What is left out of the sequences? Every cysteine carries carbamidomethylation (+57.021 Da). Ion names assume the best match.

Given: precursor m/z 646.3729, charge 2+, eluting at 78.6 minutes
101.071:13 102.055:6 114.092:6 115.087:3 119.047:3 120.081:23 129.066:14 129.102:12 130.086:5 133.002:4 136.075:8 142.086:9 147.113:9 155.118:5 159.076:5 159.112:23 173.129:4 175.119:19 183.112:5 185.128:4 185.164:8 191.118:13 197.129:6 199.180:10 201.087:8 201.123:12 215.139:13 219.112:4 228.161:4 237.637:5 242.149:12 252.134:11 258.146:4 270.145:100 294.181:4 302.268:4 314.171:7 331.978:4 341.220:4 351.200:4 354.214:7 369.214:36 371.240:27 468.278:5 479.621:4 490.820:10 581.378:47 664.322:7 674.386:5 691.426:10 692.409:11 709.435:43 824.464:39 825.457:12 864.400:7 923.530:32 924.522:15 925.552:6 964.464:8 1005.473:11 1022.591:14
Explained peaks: 101.071: immonium Q, 114.092: a1, 142.086: b1, 175.119: y1, 197.129: internal PV, 242.149: a2, 252.134: b2-18, 270.145: b2, 314.171: internal VVD, 341.220: a3, 351.200: b3-18, 354.214: y3-17, 369.214: b3, 371.240: y3, 468.278: b4, 581.378: y5, 692.409: y6-17, 709.435: y6, 824.464: y7, 923.530: y8, 1022.591: y9
Potential peptides:
1. [Formyl]-LQVVDQPLPVR	90%
Modified residues: formylation on the N-terminus; Calculated mass: 1290.7296 Da; Intensity explained: 59%; Cleavages seen: 8 of 10; Neutral mass: 1290.731 Da

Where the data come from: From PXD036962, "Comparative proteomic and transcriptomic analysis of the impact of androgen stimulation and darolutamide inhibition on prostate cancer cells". The sample material stems from Homo sapiens. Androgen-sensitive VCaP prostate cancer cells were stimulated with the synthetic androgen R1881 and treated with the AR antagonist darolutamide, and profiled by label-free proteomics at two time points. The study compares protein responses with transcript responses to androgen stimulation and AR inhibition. Experimental condition: strain: VCaP; material: prostate cancer cell line. The peptides come from proteins digested with trypsin. Instrument: Q Exactive Plus; fragmentation: HCD.